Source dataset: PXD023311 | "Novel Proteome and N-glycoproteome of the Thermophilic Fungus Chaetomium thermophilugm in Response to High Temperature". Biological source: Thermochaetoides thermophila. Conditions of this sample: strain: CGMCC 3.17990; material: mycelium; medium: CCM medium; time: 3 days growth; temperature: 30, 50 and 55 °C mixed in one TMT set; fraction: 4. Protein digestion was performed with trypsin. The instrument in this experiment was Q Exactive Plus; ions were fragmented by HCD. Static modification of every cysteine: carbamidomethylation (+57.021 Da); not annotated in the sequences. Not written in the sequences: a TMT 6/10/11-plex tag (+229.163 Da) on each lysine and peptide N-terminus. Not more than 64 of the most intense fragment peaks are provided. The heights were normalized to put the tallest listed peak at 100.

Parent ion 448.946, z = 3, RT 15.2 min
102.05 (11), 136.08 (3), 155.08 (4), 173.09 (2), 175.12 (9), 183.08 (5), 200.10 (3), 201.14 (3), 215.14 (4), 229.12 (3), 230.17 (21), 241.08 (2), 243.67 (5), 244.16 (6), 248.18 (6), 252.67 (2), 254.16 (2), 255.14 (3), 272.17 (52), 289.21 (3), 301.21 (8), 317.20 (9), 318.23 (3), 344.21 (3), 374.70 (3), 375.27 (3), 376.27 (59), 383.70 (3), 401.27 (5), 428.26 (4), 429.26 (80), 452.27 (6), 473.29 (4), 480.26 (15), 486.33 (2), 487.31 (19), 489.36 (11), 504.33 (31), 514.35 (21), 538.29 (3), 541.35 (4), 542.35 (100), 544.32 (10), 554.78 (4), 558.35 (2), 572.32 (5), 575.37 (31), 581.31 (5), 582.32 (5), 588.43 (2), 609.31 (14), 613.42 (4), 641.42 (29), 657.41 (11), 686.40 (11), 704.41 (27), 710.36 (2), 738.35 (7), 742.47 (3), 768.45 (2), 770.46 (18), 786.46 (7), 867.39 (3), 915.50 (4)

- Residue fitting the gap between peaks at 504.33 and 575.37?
  A difference of 71.04 is observed; it matches alanine (A), residue mass 71.04.

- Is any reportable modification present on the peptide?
  The answer is no.

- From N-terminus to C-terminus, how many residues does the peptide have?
  The peptide is 8 residues long.

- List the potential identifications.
  AQLVEAQK
Confidence: 0.99
Close rivals: none

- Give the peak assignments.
  E immonium at 102.05; int. AQ at 200.10; int. VE at 229.12; cleaved tag at 230.17; y2-NH3^2 at 244.16; y2^2 at 252.67; b1 at 301.21; y1 at 376.27; a2 at 401.27; b2 at 429.26; y2-H2O at 486.33; y2-NH3 at 487.31; y2 at 504.33; a3 at 514.35; b3 at 542.35; y3-NH3 at 558.35; y3 at 575.37; a4 at 613.42; b4 at 641.42; y4-H2O at 686.40; y4 at 704.41; a5 at 742.47; b5 at 770.46; y5-NH3 at 786.46

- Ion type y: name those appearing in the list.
  y1, y2, y3 and y4.

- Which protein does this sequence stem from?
  NIPSNAP domain-containing protein (CTHT_0010700, G0S0N9, Chaetomium thermophilum), residues 60 to 67.